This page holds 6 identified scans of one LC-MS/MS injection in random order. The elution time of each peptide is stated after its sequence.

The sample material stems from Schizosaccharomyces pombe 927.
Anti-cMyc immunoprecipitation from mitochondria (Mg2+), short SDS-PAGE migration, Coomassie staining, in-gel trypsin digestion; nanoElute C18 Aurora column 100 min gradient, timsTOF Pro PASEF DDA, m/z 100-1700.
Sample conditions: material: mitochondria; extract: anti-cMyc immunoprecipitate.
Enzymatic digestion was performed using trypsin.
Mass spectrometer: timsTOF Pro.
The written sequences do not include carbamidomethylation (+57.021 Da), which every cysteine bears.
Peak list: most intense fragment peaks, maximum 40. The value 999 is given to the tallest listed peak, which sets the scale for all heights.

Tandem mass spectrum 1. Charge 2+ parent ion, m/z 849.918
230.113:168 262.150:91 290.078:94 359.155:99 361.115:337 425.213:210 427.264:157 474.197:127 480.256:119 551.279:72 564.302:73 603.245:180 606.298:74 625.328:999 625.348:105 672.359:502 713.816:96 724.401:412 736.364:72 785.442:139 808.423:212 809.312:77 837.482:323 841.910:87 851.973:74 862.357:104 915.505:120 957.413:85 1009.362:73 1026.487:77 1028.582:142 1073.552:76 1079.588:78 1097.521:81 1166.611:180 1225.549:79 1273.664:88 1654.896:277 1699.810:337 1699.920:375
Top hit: TQESSSNQLVSIYSR
How sure: almost certain, 99%
Other contenders: none
Annotation:
230.113 168 b(2)
262.150 91 y(2)
290.078 94 unassigned
359.155 99 b(3)
361.115 337 unassigned
425.213 210 y(3)
427.264 157 unassigned
474.197 127 unassigned
480.256 119 unassigned
551.279 72 unassigned
564.302 73 unassigned
603.245 180 unassigned
606.298 74 unassigned
625.328 999 y(5)
625.348 105 unassigned
672.359 502 unassigned
713.816 96 unassigned
724.401 412 y(6)
736.364 72 unassigned
785.442 139 unassigned
808.423 212 unassigned
809.312 77 unassigned
837.482 323 y(7)
841.910 87 unassigned
851.973 74 unassigned
862.357 104 b(8)
915.505 120 unassigned
957.413 85 b(9)-H2O
1009.362 73 unassigned
1026.487 77 unassigned
1028.582 142 unassigned
1073.552 76 unassigned
1079.588 78 y(9)
1097.521 81 unassigned
1166.611 180 y(10)
1225.549 79 unassigned
1273.664 88 unassigned
1654.896 277 unassigned
1699.810 337 unassigned
1699.920 375 unassigned
Eluted at 58.5 min

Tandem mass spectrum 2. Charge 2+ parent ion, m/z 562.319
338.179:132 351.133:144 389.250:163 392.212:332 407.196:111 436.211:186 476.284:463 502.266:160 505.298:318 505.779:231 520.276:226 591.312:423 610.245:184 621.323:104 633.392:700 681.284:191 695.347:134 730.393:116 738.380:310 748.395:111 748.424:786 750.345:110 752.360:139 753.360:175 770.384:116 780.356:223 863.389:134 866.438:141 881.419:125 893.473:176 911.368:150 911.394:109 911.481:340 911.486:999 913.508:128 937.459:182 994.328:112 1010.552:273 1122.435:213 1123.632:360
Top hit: LVYDKITGSK
How sure: almost certain, 99%
Other contenders: none
Annotation:
338.179 132 unassigned
351.133 144 unassigned
389.250 163 unassigned
392.212 332 y(4)
407.196 111 int(YDK)
436.211 186 unassigned
476.284 463 unassigned
502.266 160 unassigned
505.298 318 y(5)
505.779 231 y(9)²⁺
520.276 226 int(YDKI)
591.312 423 unassigned
610.245 184 unassigned
621.323 104 unassigned
633.392 700 y(6)
681.284 191 unassigned
695.347 134 unassigned
730.393 116 unassigned
738.380 310 unassigned
748.395 111 unassigned
748.424 786 y(7)
750.345 110 unassigned
752.360 139 unassigned
753.360 175 unassigned
770.384 116 unassigned
780.356 223 unassigned
863.389 134 unassigned
866.438 141 unassigned
881.419 125 unassigned
893.473 176 y(8)-H2O
911.368 150 unassigned
911.394 109 unassigned
911.481 340 unassigned
911.486 999 y(8)
913.508 128 unassigned
937.459 182 unassigned
994.328 112 unassigned
1010.552 273 y(9)
1122.435 213 unassigned
1123.632 360 p
Eluted at 41.3 min

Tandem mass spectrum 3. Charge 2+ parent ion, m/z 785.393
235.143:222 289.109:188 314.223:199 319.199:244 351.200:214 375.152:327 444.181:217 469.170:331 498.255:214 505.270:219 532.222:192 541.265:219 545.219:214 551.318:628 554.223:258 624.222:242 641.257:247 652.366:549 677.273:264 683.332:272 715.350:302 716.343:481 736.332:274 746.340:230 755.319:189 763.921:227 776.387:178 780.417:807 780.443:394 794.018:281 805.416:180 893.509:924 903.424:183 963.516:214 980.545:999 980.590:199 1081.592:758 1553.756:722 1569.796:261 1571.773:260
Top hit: TASDNTSLQTSLFGK
How sure: almost certain, 99%
Other contenders: none
Annotation:
235.143 222 unassigned
289.109 188 unassigned
314.223 199 unassigned
319.199 244 unassigned
351.200 214 y(3)
375.152 327 b(4)
444.181 217 unassigned
469.170 331 unassigned
498.255 214 unassigned
505.270 219 unassigned
532.222 192 unassigned
541.265 219 unassigned
545.219 214 unassigned
551.318 628 y(5)
554.223 258 unassigned
624.222 242 unassigned
641.257 247 unassigned
652.366 549 y(6)
677.273 264 b(7)
683.332 272 unassigned
715.350 302 unassigned
716.343 481 unassigned
736.332 274 unassigned
746.340 230 unassigned
755.319 189 unassigned
763.921 227 unassigned
776.387 178 p-H2O²⁺
780.417 807 y(7)
780.443 394 unassigned
794.018 281 unassigned
805.416 180 unassigned
893.509 924 y(8)
903.424 183 unassigned
963.516 214 y(9)-NH3
980.545 999 y(9)
980.590 199 unassigned
1081.592 758 y(10)
1553.756 722 unassigned
1569.796 261 unassigned
1571.773 260 unassigned
Eluted at 64.3 min

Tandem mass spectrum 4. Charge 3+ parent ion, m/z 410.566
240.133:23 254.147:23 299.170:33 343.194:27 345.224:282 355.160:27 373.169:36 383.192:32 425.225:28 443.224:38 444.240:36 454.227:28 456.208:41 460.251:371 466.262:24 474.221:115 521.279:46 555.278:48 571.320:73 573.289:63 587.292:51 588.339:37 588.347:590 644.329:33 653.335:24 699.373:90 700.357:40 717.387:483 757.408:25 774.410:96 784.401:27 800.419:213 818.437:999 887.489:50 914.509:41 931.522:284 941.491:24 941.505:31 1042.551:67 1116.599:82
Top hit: IGQITEKDVAR
How sure: almost certain, 99%
Other contenders: none
Annotation:
240.133 23 unassigned
254.147 23 unassigned
299.170 33 b(3)
343.194 27 unassigned
345.224 282 y(3)
355.160 27 int(EKD-H2O)
373.169 36 int(EKD)
383.192 32 unassigned
425.225 28 unassigned
443.224 38 y(4)-NH3
444.240 36 unassigned
454.227 28 unassigned
456.208 41 unassigned
460.251 371 y(4)
466.262 24 y(8)²⁺
474.221 115 int(TEKD)
521.279 46 unassigned
555.278 48 unassigned
571.320 73 y(5)-NH3
573.289 63 unassigned
587.292 51 unassigned
588.339 37 unassigned
588.347 590 y(5)
644.329 33 unassigned
653.335 24 unassigned
699.373 90 y(6)-H2O
700.357 40 y(6)-NH3
717.387 483 y(6)
757.408 25 unassigned
774.410 96 unassigned
784.401 27 unassigned
800.419 213 y(7)-H2O
818.437 999 y(7)
887.489 50 unassigned
914.509 41 unassigned
931.522 284 y(8)
941.491 24 unassigned
941.505 31 unassigned
1042.551 67 y(9)-NH3
1116.599 82 y(10)
Eluted at 36.7 min

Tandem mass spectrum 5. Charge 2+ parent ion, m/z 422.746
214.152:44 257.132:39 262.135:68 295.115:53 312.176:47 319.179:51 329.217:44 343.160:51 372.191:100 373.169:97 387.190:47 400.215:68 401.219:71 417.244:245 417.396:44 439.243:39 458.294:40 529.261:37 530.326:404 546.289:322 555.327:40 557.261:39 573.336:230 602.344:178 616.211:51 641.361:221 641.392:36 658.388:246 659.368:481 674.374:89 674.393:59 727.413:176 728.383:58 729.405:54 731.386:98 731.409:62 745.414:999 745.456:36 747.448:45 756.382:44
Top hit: VSQILER
How sure: almost certain, 99%
Other contenders: none
Annotation:
214.152 44 unassigned
257.132 39 unassigned
262.135 68 unassigned
295.115 53 unassigned
312.176 47 unassigned
319.179 51 unassigned
329.217 44 unassigned
343.160 51 unassigned
372.191 100 unassigned
373.169 97 unassigned
387.190 47 unassigned
400.215 68 y(3)-NH3
401.219 71 unassigned
417.244 245 y(3)
417.396 44 unassigned
439.243 39 unassigned
458.294 40 unassigned
529.261 37 unassigned
530.326 404 y(4)
546.289 322 unassigned
555.327 40 unassigned
557.261 39 unassigned
573.336 230 unassigned
602.344 178 unassigned
616.211 51 unassigned
641.361 221 y(5)-NH3
641.392 36 unassigned
658.388 246 y(5)
659.368 481 unassigned
674.374 89 unassigned
674.393 59 unassigned
727.413 176 y(6)-H2O
728.383 58 y(6)-NH3
729.405 54 unassigned
731.386 98 unassigned
731.409 62 unassigned
745.414 999 y(6)
745.456 36 unassigned
747.448 45 unassigned
756.382 44 unassigned
Eluted at 38.6 min

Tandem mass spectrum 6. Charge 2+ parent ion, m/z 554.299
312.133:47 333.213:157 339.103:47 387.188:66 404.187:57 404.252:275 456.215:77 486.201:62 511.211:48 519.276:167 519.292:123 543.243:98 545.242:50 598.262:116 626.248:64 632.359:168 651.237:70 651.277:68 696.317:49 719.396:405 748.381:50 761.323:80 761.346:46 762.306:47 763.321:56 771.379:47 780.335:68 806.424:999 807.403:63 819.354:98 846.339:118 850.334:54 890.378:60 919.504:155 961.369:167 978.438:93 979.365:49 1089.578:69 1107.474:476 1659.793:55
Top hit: STLSSIDASVK
How sure: almost certain, 99%
Other contenders: none
Annotation:
312.133 47 unassigned
333.213 157 y(3)
339.103 47 unassigned
387.188 66 int(SIDA)
404.187 57 unassigned
404.252 275 y(4)
456.215 77 unassigned
486.201 62 unassigned
511.211 48 unassigned
519.276 167 y(5)
519.292 123 unassigned
543.243 98 unassigned
545.242 50 unassigned
598.262 116 unassigned
626.248 64 unassigned
632.359 168 y(6)
651.237 70 unassigned
651.277 68 unassigned
696.317 49 unassigned
719.396 405 y(7)
748.381 50 unassigned
761.323 80 unassigned
761.346 46 unassigned
762.306 47 unassigned
763.321 56 unassigned
771.379 47 unassigned
780.335 68 unassigned
806.424 999 y(8)
807.403 63 unassigned
819.354 98 unassigned
846.339 118 unassigned
850.334 54 unassigned
890.378 60 unassigned
919.504 155 y(9)
961.369 167 unassigned
978.438 93 unassigned
979.365 49 unassigned
1089.578 69 unassigned
1107.474 476 unassigned
1659.793 55 unassigned
Eluted at 51.7 min